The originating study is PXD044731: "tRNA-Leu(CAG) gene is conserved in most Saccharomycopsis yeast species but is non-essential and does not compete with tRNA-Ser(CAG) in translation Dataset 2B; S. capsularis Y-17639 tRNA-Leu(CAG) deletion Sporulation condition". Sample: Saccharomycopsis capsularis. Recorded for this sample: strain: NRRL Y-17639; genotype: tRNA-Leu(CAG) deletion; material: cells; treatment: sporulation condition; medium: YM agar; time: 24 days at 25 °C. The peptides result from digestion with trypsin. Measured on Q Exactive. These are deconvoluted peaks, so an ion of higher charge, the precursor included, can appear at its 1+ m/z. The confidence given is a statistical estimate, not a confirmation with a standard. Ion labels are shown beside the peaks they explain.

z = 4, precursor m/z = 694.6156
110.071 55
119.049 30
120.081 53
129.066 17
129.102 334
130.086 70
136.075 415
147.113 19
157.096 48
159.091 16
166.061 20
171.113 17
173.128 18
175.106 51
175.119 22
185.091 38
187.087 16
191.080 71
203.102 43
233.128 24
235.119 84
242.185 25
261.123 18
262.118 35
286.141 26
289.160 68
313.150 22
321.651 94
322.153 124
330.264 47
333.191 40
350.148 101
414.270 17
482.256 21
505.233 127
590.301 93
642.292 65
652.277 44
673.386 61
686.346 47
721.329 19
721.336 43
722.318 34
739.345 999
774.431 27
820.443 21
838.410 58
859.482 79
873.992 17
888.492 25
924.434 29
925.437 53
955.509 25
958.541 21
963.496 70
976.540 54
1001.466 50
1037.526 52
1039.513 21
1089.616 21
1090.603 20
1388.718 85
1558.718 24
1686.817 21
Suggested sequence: not identified